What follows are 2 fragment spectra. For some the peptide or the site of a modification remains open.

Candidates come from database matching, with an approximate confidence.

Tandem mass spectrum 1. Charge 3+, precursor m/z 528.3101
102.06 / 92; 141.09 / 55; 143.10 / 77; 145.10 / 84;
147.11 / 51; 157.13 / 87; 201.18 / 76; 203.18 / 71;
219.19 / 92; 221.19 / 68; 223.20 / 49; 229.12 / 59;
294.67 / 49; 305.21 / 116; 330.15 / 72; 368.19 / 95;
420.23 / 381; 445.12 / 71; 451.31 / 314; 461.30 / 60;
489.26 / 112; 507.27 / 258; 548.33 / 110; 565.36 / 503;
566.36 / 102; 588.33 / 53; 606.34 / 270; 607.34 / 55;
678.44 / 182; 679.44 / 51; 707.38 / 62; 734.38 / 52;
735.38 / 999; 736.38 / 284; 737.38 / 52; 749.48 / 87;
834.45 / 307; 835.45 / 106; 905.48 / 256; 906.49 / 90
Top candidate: [+304.2054]-M[+15.9949]LNAREPK[+304.2054]
Match confidence: 0.85
Close rivals: none of these (0.15)
Monoisotopic mass: 1581.9122 Da
Precursor error: -2.4 ppm
From protein: Vesicle-fusing ATPase (Nsf, Q9QUL6)
Precursor neutral mass: 1581.908 Da
Order not fixed by the main ion series: M1-L2, N3-E6
Annotated peaks:
y1: 451.31
y2: 548.33
b2: 565.36

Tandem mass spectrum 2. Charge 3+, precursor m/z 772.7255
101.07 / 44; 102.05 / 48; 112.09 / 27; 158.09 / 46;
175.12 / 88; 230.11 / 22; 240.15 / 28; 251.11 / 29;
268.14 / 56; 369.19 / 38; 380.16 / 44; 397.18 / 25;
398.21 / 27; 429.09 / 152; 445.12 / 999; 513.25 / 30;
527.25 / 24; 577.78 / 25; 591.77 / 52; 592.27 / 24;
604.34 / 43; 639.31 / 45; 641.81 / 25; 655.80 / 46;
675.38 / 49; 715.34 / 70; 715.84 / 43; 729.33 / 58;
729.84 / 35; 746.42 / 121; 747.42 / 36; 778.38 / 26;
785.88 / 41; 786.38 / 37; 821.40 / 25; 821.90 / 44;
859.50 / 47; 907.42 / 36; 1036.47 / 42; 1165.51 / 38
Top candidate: [+42.0106]-DPFLDNM[+15.9949]DRILGLQLPASSR
Match confidence: 0.30
Close rivals: none of these (0.70)
Precursor neutral mass: 2315.155 Da
Annotated peaks:
y1: 175.12
y11²⁺: 577.78
y12²⁺: 655.80

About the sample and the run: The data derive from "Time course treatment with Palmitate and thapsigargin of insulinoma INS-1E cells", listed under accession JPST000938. Sample origin: Rattus rattus. Proteolysis: trypsin. The mass spectrometer used was LTQ Orbitrap Velos, with HCD as the fragmentation method. MS2 resolution: low (0.5 m/z tolerance).